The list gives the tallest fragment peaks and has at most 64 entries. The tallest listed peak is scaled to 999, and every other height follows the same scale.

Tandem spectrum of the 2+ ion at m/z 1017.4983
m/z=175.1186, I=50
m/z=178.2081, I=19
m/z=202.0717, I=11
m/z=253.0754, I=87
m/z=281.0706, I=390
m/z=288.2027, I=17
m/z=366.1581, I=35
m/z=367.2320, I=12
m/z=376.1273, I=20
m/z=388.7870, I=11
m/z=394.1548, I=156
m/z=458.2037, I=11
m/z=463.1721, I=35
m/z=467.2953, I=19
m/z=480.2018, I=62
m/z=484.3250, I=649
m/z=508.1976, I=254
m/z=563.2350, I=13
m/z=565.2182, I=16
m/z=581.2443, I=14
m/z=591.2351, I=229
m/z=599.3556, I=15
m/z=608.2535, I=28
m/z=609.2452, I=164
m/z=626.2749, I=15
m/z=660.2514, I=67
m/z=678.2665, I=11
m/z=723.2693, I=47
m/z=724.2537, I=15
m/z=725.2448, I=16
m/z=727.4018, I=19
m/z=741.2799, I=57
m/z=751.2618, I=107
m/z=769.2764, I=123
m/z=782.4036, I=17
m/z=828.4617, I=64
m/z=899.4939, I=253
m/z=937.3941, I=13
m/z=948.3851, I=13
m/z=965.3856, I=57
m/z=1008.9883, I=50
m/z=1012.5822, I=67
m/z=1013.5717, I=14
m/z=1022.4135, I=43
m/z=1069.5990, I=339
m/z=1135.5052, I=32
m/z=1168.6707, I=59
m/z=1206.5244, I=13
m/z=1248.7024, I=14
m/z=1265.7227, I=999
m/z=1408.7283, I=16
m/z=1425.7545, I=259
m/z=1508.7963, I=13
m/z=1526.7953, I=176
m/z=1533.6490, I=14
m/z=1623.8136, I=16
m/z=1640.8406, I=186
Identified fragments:
1265.7227 → y12
484.3250 → y4
281.0706 → b2
1069.5990 → y10
1425.7545 → y13
508.1976 → b4
899.4939 → y8
591.2351 → b5-H2O
1640.8406 → y15
1526.7953 → y14
609.2452 → b5
394.1548 → b3
769.2764 → b6
751.2618 → b6-H2O
253.0754 → a2
1012.5822 → y9
828.4617 → y7
480.2018 → a4
1168.6707 → y11
741.2799 → a6
1008.9883 → precursor-NH3 2+
175.1186 → y1
1022.4135 → b9
366.1581 → a3
1135.5052 → b10
376.1273 → int. NTC[+57.0215]
727.4018 → y6
467.2953 → y4-NH3
288.2027 → y2
1623.8136 → y15-NH3
1408.7283 → y13-NH3
599.3556 → y5
1248.7024 → y12-NH3
1533.6490 → b14-NH3
1508.7963 → y14-H2O
367.2320 → int. PVGI
458.2037 → int. TC[+57.0215]PV
Top hit: C[+39.9949]HLNTC[+57.0215]PVGIATQDPVLR (confidence 0.75)
Precursor neutral mass: 2032.982 Da

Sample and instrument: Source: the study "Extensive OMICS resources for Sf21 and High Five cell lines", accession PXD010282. The study covers Spodoptera frugiperda and Trichoplusia ni. Conditions of this sample: strain: High Five; material: cells; extract: tryptic peptides, high pH reversed-phase prefractionated; method: MaxQuant Andromeda peak list, HCD FTMS. The digestion used trypsin. Multiply charged fragments may be listed at their singly charged m/z, since the data were charge-deconvoluted.